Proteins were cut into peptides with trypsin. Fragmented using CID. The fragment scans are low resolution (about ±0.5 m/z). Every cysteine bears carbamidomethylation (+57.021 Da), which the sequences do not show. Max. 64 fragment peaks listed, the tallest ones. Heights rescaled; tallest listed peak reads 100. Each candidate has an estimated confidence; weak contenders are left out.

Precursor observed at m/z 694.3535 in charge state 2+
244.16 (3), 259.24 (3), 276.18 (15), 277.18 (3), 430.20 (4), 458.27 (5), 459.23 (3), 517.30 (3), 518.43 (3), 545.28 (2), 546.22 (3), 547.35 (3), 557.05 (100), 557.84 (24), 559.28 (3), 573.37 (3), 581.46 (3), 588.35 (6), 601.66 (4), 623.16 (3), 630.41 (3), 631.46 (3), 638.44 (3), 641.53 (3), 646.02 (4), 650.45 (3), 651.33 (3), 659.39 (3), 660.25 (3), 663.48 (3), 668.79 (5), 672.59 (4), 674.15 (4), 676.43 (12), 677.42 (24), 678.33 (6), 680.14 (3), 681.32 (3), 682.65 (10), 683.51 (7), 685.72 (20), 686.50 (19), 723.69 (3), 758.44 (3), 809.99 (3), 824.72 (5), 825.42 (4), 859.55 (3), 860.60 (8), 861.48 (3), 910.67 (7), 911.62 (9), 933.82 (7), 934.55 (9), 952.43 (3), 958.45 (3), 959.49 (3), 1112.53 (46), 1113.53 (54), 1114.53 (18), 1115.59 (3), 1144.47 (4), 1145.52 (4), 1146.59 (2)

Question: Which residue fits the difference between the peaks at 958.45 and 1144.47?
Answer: Peak-to-peak difference 186.02; matches tryptophan (W), residue mass 186.08.

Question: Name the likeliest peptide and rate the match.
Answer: FQPQEQISWPK
Conf.: 0.99

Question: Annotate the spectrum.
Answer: {"y2": 244.16, "b2": 276.18, "y3": 430.20, "y4": 517.30, "y9(2+)": 557.05, "b8": 958.45, "y9": 1112.53, "b9": 1144.47}